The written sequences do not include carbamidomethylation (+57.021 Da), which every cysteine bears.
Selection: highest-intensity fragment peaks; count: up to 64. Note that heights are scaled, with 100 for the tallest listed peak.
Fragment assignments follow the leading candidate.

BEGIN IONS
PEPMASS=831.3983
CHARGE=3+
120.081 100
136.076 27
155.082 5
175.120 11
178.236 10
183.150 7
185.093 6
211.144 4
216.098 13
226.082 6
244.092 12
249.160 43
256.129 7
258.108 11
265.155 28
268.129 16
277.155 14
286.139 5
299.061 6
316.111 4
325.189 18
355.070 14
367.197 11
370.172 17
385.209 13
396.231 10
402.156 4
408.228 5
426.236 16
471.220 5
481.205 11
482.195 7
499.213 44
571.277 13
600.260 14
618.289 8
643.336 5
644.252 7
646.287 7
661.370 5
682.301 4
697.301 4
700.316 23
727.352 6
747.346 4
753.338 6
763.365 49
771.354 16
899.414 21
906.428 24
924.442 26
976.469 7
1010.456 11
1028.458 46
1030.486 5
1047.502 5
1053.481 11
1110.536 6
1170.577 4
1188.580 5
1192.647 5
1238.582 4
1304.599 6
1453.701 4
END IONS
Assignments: 265.155 is y2 +FV, 763.365 is y7, 1188.580 is y11, 277.155 is b2 +LY, 976.469 is b9, 1047.502 is b10 +A, 1304.599 is b12 +QE, 1170.577 is y11-H2O, 249.160 is a2, 256.129 is internal-TPG, 268.129 is internal-PST-H2O, 286.139 is internal-PST, 325.189 is internal-PLN, 370.172 is internal-NTPG, 385.209 is internal-PSTV, 426.236 is internal-PLNT, 499.213 is internal-PGTNE, 571.277 is internal-PSTVGE, 646.287 is internal-PGTNEF, 120.081 is immonium F, 136.076 is immonium Y
Peptide candidates:
  LYPSTVGEEAQEPLNTPGTNEFV (90%)
PTMs: none | Error: -1.0 ppm | Share of listed intensity explained: 51% | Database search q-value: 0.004 | Species: Trichoplusia ni | Observed mass: 2491.173 Da | Order taken from the database: L1-Y2, P3-E9, Q11-E12, P13-T16, P17-E21, F22-V23

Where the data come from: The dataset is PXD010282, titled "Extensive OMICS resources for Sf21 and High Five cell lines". The study's record names Spodoptera frugiperda and Trichoplusia ni. Sample conditions: strain: High Five; material: cells; extract: tryptic peptides, high pH reversed-phase prefractionated; method: MaxQuant Andromeda peak list, HCD FTMS. Enzymatic digestion was performed using trypsin. Peaks come from MaxQuant's processed lists, in which most multiply charged fragments are given as 1+.